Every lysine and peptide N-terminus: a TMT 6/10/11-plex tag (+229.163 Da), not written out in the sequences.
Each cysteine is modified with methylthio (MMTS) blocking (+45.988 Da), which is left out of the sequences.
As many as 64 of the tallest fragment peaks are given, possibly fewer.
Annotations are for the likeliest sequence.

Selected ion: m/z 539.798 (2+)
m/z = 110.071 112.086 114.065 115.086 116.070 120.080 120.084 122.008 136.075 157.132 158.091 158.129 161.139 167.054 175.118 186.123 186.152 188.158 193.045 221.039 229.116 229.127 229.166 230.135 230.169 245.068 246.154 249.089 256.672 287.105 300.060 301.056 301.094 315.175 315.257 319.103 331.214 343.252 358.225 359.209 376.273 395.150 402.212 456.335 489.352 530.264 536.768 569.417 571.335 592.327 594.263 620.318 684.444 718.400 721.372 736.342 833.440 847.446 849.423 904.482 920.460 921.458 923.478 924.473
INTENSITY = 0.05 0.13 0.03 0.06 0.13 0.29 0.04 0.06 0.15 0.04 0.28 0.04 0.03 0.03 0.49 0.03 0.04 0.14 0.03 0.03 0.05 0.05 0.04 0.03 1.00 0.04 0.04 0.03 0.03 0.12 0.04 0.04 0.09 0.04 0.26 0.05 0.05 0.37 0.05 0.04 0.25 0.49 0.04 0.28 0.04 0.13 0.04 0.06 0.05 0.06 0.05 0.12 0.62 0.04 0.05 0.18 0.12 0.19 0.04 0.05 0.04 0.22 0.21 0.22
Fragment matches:
mz,ion
175.12,y1 +R
246.15,y2 +A
395.15,y3 +C
736.34,y6 +ILD
343.25,b1 +L
456.34,b2 +I
569.42,b3 +L
684.44,b4 +D
833.44,b5 +C
904.48,b6 +A
158.09,y1-17
229.13,y2-17
315.26,a1
193.05,int CA-28
221.04,int CA
229.12,int LD
112.09,immonium R-17
230.17,cleaved tag
Hits:
  LILDCAR (confident, 98%)
PTMs: only the fixed ones
Theoretical neutral mass: 1077.5878 Da
Share of listed intensity explained: 55%
Backbone bonds with an ion: 6 of 6
Order not fixed by the main ion series: none

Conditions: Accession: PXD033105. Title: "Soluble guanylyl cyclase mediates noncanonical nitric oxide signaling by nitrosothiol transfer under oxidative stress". Species listed for the study: Mus musculus and Rattus norvegicus. Proteins were proteolysed with trypsin. What were the spectra measured on? Q Exactive HF.